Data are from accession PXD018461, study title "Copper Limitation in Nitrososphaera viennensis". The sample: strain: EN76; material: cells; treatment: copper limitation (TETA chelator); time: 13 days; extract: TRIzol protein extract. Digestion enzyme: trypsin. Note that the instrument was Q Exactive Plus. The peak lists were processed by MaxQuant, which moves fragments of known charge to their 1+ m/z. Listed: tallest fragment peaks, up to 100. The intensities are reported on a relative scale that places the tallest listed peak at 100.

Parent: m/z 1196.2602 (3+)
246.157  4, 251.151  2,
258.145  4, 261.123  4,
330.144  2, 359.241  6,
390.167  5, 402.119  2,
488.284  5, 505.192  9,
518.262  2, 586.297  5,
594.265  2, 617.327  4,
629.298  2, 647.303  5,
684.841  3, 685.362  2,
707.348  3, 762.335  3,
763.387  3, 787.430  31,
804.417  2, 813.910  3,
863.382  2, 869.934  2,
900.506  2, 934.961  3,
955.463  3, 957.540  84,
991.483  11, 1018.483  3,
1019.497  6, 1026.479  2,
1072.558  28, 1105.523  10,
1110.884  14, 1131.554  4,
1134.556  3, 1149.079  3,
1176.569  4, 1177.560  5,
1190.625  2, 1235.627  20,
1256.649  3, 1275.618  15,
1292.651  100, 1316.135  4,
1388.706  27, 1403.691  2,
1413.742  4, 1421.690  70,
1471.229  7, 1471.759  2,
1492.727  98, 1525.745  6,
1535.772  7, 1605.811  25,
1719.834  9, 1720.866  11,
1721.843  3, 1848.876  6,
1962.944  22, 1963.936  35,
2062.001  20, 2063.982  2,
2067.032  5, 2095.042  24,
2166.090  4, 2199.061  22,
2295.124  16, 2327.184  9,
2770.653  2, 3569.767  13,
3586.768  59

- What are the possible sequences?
  * IGSPYEDTNKAVIHVNENLAEGYDGLGLEELAR, probability 0.99

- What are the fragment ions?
  246.157 y_2, 251.151 internal IH, 258.145 b_3, 261.123 internal PY, 359.241 y_3, 390.167 internal PYE, 488.284 y_4, 505.192 internal PYED, 518.262 b_5, 617.327 y_5, 629.298 b_6-H2O, 647.303 b_6, 762.335 b_7, 763.387 b_14++, 787.430 y_7, 804.417 b_15-NH3++, 863.382 b_8, 869.934 b_16++, 900.506 y_8, 957.540 y_9, 991.483 b_18++, 1072.558 y_10, 1105.523 b_10, 1176.569 b_11, 1235.627 y_11, 1275.618 b_12, 1292.651 y_12, 1388.706 b_13, 1403.691 y_13-H2O, 1421.690 y_13, 1492.727 y_14, 1525.745 b_14, 1605.811 y_15, 1719.834 y_16, 1720.866 b_16-H2O, 1721.843 b_16-NH3, 1848.876 y_17, 1962.944 y_18, 1963.936 b_18-H2O, 2062.001 y_19, 2095.042 b_19, 2166.090 b_20, 2199.061 y_20, 2295.124 b_21, 3586.768 p